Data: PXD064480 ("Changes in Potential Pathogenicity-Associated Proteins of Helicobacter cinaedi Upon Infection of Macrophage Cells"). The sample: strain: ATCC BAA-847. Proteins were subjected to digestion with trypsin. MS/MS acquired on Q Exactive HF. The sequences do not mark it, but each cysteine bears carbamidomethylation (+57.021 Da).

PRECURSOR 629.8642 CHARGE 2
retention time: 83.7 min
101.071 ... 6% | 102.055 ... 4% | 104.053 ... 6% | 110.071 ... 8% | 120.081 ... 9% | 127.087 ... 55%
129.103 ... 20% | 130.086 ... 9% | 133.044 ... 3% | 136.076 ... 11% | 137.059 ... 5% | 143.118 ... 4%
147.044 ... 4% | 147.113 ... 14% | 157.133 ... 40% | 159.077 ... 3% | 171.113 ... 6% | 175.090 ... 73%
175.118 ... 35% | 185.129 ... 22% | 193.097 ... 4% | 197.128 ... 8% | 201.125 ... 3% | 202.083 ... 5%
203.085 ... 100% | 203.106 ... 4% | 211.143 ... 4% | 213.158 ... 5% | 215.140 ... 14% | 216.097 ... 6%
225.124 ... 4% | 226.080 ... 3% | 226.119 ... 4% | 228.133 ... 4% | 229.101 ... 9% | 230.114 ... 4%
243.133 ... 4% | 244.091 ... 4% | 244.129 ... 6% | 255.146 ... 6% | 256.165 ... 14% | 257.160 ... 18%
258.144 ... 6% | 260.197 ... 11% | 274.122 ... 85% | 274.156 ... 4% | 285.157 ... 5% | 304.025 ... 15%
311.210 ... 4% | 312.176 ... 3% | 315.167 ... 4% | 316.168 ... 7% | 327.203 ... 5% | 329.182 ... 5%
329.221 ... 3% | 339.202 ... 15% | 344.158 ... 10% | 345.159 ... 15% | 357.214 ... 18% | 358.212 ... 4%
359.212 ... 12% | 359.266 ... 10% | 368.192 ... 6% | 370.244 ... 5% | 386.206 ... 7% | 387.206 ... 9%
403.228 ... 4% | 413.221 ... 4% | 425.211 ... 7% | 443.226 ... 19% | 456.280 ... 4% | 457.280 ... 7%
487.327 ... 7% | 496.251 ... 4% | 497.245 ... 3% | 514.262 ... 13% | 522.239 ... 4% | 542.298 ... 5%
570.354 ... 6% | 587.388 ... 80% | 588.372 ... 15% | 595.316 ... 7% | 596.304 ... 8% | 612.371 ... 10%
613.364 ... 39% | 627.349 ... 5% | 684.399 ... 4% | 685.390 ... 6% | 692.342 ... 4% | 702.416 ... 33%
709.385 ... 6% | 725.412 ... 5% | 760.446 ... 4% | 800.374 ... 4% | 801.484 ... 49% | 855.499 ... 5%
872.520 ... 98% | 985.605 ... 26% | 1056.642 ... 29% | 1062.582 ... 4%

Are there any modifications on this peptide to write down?
No reportable modification.

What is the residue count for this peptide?
Number of residues: 12.

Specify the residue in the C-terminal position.
K, lysine.

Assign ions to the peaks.
Imm-Q (101.071), Imm-M (104.053), y1-H2O (129.103), y1-NH3 (130.086), AV-CO internal (143.118), y1 (147.113), AI-CO internal (157.133), AV internal (171.113), a2 (175.090), AI internal (185.129), b2 (203.085), VL internal (213.158), NT internal (216.097), QV internal (228.133), TQ internal (230.114), AIA internal (256.165), y2 (260.197), b3 (274.122), AVN internal (285.157), VNT internal (315.167), MAI internal (316.168), TQV internal (329.182), NTQ internal (344.158), a4 (359.212), y3 (359.266), AVNT internal (386.206), b4 (387.206), VNTQ internal (443.226), y4 (487.327), y5 (588.372), y6-H2O (684.399), y6-NH3 (685.390), y6 (702.416), y7 (801.484), y8-NH3 (855.499), y8 (872.520), y9 (985.605), y10 (1056.642)

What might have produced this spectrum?
AMAIAVNTQVLK - 0.99

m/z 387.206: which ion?
The peak at m/z 387.206 is b4: the first 4 residues (AMAI), charge 1+.